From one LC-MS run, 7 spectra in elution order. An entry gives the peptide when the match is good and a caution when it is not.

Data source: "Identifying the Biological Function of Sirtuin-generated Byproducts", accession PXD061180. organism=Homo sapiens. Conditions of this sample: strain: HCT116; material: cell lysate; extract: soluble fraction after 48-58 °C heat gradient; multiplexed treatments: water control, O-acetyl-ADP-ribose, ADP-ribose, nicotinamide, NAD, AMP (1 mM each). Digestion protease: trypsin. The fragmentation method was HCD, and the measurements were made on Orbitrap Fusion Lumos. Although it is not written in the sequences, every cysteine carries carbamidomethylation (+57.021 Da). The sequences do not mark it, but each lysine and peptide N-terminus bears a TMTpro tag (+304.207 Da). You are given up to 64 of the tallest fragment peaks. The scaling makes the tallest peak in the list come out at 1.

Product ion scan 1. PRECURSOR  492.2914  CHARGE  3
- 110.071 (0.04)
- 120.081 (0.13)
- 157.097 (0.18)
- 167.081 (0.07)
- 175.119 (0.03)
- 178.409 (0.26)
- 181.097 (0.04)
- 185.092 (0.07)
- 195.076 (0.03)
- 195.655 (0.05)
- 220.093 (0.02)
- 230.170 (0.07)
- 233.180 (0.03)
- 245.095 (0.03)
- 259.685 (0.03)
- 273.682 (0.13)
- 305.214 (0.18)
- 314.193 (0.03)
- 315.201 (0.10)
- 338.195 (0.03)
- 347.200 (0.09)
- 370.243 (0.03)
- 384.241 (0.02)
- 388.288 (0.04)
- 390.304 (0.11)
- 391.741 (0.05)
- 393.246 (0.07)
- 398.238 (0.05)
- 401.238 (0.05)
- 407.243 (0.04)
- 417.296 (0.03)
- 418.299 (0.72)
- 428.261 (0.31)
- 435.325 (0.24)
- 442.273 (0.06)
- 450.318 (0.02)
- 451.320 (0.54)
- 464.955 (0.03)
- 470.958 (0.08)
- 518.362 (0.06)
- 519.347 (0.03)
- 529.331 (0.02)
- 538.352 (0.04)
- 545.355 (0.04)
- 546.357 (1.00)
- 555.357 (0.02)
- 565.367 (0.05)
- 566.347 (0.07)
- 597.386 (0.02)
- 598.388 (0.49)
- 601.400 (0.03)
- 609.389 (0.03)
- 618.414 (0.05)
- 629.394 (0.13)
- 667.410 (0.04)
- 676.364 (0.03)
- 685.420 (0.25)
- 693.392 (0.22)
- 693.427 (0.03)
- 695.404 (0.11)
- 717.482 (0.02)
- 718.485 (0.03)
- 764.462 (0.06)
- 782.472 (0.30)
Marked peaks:
- y1 +K, 451.320
- y2 +F, 598.388
- y3 +S, 685.420
- y4 +P, 782.472
- y4++, 391.741
- b1 +L, 418.299
- b2 +Q, 546.357
- b3 +M(ox), 693.392
- y3-H2O, 667.410
- y4-H2O, 764.462
- b2-NH3, 529.331
- b3-CH4SO, 629.394
- b3-NH3, 676.364
- a1, 390.304
- a2, 518.362
- parent-CH4SO+++, 470.958
- int. PS-CO, 157.097
- int. PS-H2O, 167.081
- int. PS, 185.092
- int. M(ox)P, 245.095
- F immonium, 120.081
- cleaved tag, 305.214
Ranking:
- LQM(ox)PSFK (prob. 99%)
Chemical formula: C55[13C]14H113N11[15N]4O17S; Monoisotopic mass: 1473.8511 Da; Explained intensity: 65%; Cleavages seen: 6 of 6; Observed mass: 1473.852 Da

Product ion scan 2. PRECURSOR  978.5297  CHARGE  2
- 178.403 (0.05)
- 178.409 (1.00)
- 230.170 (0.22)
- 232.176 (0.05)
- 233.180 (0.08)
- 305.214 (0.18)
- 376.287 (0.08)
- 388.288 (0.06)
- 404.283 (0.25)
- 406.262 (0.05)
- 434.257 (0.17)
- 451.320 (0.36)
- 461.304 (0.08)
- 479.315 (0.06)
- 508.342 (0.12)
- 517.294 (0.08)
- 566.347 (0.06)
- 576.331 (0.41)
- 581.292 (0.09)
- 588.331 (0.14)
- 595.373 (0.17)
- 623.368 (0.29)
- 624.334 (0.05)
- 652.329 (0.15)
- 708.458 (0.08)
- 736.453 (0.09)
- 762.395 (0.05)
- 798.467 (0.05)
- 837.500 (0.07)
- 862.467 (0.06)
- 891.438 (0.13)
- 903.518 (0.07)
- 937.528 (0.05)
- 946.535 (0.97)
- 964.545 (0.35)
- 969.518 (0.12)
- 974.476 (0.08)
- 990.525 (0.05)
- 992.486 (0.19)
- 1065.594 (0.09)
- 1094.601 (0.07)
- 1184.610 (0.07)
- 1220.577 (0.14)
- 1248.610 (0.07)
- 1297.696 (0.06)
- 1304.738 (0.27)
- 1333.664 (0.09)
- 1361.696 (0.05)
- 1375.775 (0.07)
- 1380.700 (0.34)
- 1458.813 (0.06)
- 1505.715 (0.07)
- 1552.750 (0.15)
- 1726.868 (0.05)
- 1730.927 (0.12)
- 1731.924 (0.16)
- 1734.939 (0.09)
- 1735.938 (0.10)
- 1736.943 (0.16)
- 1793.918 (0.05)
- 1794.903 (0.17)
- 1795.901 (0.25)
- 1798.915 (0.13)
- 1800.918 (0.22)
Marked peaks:
- y1 +K, 451.320
- y2 +G, 508.342
- y3 +S, 595.373
- y4 +L, 708.458
- y5 +E, 837.500
- y7 +QE, 1094.601
- y9 +PL, 1304.738
- y10 +A, 1375.775
- b1 +E, 434.257
- b2 +M(ox), 581.292
- b3 +A, 652.329
- b5 +PL, 862.467
- b6 +Q, 990.525
- b8 +EE, 1248.610
- b9 +L, 1361.696
- y11-CH4SO, 1458.813
- b2-CH4SO, 517.294
- b3-CH4SO, 588.331
- b5-CH4SO, 798.467
- b8-CH4SO, 1184.610
- b9-CH4SO, 1297.696
- a1, 406.262
- a3, 624.334
- parent-CH4SO++, 946.535
- cleaved tag, 305.214
Ranking:
- EM(ox)APLQEELSGK (prob. 99%)
Chemical formula: C72[13C]14H144N16[15N]4O28S; Monoisotopic mass: 1955.0531 Da; Explained intensity: 37%; Cleavages seen: 10 of 11; Observed mass: 1955.045 Da

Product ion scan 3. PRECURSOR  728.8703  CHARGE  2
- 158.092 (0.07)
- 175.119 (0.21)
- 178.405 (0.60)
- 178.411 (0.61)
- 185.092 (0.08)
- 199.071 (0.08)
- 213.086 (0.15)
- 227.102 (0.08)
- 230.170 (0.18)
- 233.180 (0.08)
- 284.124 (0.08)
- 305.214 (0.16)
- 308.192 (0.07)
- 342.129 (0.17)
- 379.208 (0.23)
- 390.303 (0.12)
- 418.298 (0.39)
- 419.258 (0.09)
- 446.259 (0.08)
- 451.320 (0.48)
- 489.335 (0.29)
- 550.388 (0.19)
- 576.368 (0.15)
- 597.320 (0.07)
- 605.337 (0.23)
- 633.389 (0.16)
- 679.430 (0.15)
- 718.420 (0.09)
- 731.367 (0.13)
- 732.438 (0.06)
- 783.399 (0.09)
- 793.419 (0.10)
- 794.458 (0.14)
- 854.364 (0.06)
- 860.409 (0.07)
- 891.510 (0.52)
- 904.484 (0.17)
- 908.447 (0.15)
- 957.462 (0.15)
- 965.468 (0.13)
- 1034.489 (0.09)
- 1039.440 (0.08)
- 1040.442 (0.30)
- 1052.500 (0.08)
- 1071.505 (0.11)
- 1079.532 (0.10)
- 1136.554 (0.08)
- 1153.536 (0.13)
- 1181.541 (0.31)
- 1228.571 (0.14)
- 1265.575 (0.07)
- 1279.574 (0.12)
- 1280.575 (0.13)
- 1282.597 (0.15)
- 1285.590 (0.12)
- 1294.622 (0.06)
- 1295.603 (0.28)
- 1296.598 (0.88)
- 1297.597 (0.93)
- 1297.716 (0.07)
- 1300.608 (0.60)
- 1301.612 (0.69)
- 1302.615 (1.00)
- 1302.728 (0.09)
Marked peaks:
- y1 +R, 175.119
- y3 +GF, 379.208
- y8, 1039.440
- b1 +L, 418.298
- b3 +WQ, 732.438
- y1-NH3, 158.092
- a1, 390.303
- cleaved tag, 305.214
Ranking:
- LWQCGEGFR (prob. 90%)
Chemical formula: C59[13C]7H98N16[15N]2O17S; Monoisotopic mass: 1455.7254 Da; Explained intensity: 10%; Cleavages seen: 4 of 8; Observed mass: 1455.726 Da
Likely co-fragmented peptide: LASGCDGSEIPDEVK (3+, m/z 729.05): y1 451.320, b2 489.335, y2 550.388, b3 576.368, b4 633.389, y3 679.430, b5 793.419, y4 794.458, y5 891.510, b6 908.447, b7 965.468, b8 1052.500, b9 1181.541, b10 1294.622

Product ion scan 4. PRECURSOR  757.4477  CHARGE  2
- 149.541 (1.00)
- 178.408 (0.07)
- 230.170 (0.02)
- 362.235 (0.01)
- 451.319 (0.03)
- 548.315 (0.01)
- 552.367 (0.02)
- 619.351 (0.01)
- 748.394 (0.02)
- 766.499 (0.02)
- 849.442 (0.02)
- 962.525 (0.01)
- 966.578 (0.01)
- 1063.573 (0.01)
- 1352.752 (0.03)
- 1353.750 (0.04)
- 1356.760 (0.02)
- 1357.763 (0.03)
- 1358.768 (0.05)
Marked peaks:
- y1 +K, 451.319
- y2 +T, 552.367
- y4 +TL, 766.499
- y6 +AE, 966.578
- b1 +G, 362.235
- b2 +W, 548.315
- b3 +A, 619.351
- b4 +E, 748.394
- b5 +T, 849.442
- b6 +L, 962.525
- b7 +T, 1063.573
Ranking:
- GWAETLTK (prob. 90%)
Chemical formula: C57[13C]14H114N12[15N]4O19; Monoisotopic mass: 1512.8797 Da; Explained intensity: 12%; Cleavages seen: 7 of 7; Observed mass: 1512.881 Da

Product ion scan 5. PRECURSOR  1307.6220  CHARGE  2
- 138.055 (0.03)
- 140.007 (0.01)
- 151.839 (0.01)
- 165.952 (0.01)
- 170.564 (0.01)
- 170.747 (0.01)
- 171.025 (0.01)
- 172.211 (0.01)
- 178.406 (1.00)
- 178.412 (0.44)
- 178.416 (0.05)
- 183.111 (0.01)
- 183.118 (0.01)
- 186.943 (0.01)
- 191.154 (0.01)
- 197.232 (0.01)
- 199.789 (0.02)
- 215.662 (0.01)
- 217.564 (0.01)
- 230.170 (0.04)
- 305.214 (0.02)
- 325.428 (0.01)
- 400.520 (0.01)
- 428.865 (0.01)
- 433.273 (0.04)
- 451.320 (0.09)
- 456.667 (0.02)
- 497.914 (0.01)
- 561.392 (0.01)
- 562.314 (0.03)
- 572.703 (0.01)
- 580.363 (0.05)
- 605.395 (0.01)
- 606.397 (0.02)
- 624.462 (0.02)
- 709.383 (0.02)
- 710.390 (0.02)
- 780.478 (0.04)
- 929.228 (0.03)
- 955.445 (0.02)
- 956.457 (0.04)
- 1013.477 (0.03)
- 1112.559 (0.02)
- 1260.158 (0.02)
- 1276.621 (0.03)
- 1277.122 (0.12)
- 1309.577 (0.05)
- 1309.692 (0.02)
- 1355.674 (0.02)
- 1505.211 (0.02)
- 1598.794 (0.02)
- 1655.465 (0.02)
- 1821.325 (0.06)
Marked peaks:
- y1 +K, 451.320
- y2 +E, 580.363
- y4 +SI, 780.478
- y7 +GCD, 1112.559
- b1 +Q, 433.273
- b2 +E, 562.314
- b3 +F, 709.383
- b5 +MD, 955.445
- cleaved tag, 305.214
Ranking:
- QEFMDGM(ox)TELGCDSIEK (prob. 80%)
- QEFM(ox)DGMTELGCDSIEK (prob. 10%)
These differ only in where the modification sits.
Observed mass: 2613.229 Da

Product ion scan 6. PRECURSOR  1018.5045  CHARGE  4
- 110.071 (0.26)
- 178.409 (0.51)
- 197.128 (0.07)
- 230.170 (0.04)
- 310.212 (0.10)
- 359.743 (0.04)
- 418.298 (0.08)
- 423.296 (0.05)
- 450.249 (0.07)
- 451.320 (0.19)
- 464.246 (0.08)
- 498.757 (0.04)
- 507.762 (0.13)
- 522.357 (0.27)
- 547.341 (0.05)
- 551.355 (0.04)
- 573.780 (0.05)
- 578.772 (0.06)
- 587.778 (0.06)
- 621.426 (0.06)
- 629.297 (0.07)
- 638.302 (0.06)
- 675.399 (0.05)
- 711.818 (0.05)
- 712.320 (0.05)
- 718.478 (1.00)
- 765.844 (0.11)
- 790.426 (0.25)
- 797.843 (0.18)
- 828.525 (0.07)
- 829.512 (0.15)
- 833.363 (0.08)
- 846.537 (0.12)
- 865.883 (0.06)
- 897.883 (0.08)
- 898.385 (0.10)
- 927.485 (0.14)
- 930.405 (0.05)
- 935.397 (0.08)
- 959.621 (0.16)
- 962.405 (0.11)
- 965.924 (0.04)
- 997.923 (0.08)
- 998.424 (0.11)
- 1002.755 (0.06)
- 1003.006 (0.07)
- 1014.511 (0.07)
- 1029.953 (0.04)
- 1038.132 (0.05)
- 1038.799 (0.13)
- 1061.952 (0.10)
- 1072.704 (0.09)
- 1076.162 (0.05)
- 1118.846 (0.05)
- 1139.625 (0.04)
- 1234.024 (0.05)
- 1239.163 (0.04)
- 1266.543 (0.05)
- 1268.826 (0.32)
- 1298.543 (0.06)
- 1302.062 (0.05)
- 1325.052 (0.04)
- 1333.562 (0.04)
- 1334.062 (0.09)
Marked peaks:
- y1 +K, 451.320
- y2 +A, 522.357
- y3 +V, 621.426
- y4 +P, 718.478
- y4++, 359.743
- y5 +Q, 846.537
- y6 +L, 959.621
- y7 +L, 1072.704
- y9 +PV, 1268.826
- y20++, 1239.163
- b1 +L, 418.298
- b2 +E, 547.341
- b4 +GA, 675.399
- b5 +D, 790.426
- b6 +H, 927.485
- b6++, 464.246
- b7 +S, 1014.511
- b7++, 507.762
- b8++ +C, 587.778
- b9++ +T, 638.302
- b10++ +M(ox), 711.818
- b12++ +GD, 797.843
- b13++ +A, 833.363
- b14++ +E, 897.883
- b15++ +E, 962.405
- b16++ +A, 997.923
- b17++ +Q, 1061.952
- b22++, 1333.562
- b26+++, 1038.132
- y5-NH3, 829.512
- b7-H2O++, 498.757
- b8-H2O++, 578.772
- b9-H2O++, 629.297
- b22-NH3++, 1325.052
- int. PV, 197.128
- int. PVL, 310.212
- int. PVLL, 423.296
- int. PVLLQ, 551.355
- H immonium, 110.071
- b10++ iso1, 712.320
- b14++ iso1, 898.385
- b16++ iso1, 998.424
- b22++ iso1, 1334.062
Ranking:
- LEGADHSCTM(ox)GDAEEAQIDDEAHPVLLQPVAK (prob. 99%)
Chemical formula: C160[13C]14H278N42[15N]4O61S2; Monoisotopic mass: 4069.9858 Da; Explained intensity: 75%; Cleavages seen: 24 of 31; Observed mass: 4069.989 Da

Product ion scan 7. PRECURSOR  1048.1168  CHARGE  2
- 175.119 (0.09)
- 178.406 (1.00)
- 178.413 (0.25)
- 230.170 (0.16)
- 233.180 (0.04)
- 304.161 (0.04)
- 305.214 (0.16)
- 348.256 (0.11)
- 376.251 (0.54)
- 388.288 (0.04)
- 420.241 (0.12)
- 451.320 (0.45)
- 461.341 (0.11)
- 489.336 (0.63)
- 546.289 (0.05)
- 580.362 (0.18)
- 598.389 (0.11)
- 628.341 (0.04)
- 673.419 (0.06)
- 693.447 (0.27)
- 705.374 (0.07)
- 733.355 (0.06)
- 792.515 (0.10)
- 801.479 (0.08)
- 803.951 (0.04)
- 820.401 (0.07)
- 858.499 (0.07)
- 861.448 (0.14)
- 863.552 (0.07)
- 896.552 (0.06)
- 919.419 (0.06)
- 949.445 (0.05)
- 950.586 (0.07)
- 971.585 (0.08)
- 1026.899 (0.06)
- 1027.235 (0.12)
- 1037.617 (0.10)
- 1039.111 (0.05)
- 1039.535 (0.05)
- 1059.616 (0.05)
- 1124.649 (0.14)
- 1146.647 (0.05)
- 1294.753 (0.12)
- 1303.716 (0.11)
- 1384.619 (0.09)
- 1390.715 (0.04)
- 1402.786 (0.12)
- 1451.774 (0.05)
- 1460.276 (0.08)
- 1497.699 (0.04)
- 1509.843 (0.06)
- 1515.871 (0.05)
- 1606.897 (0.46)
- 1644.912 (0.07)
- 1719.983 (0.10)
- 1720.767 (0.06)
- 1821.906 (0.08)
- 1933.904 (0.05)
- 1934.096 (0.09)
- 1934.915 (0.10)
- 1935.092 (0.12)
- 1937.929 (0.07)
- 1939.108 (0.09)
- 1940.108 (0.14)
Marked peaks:
- y1 +K, 451.320
- y2 +E, 580.362
- y3 +L, 693.447
- y4 +V, 792.515
- y5 +A, 863.552
- y6 +S, 950.586
- y7 +S, 1037.617
- y8 +S, 1124.649
- y10 +GL, 1294.753
- y12 +SQ, 1509.843
- y13 +P, 1606.897
- y13++, 803.951
- y14 +L, 1719.983
- b1 +A, 376.251
- b2 +L, 489.336
- b4 +PS, 673.419
- b5 +Q, 801.479
- b6 +G, 858.499
- b7 +L, 971.585
- b11, 1303.716
- b12 +V, 1402.786
- b13 +L, 1515.871
- b14 +E, 1644.912
- a1, 348.256
- a2, 461.341
- parent-H2O++, 1039.111
- cleaved tag, 305.214
Ranking:
- ALPSQGLSSSAVLEK (prob. 99%)
Chemical formula: C80[13C]14H161N19[15N]4O29; Monoisotopic mass: 2094.2182 Da; Explained intensity: 53%; Cleavages seen: 14 of 14; Observed mass: 2094.219 Da